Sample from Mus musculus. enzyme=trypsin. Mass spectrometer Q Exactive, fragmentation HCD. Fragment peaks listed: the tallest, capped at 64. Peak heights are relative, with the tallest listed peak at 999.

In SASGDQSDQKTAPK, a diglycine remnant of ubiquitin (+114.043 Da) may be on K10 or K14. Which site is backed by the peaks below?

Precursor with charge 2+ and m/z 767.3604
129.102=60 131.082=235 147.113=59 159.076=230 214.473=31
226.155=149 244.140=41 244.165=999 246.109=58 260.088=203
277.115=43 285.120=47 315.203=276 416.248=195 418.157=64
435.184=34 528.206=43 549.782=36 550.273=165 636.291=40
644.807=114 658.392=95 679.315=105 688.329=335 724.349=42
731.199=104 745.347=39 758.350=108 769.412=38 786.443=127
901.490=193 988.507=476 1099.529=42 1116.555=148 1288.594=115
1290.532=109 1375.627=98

The ion evidence from y2 at 244.165, y3 at 315.203 and y4 at 416.248 matches a modified K10 and not a modification on K14. Modification site K10, peptide SASGDQSDQK[GG]TAPK.

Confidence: firm
What each peak is: 244.165 (y2) | 988.507 (y8) | 688.329 (y12++) | 315.203 (y3) | 131.082 (a2) | 159.076 (b2) | 260.088 (int(SGD)) | 416.248 (y4) | 901.490 (y7) | 550.273 (y9-NH3++) | 226.155 (y2-H2O) | 1116.555 (y9) | 786.443 (y6) | 1288.594 (y11) | 644.807 (y11++) | 1290.532 (b12) | 758.350 (prec-H2O++) | 679.315 (y12-H2O++) | 1375.627 (y12) | 658.392 (y5) | 418.157 (b5) | 129.102 (y1-H2O) | 147.113 (y1) | 246.109 (b3) | 285.120 (b4-H2O) | 528.206 (b6-H2O) | 1099.529 (y9-NH3) | 636.291 (y11-NH3++) | 769.412 (y6-NH3) | 549.782 (y9-H2O++)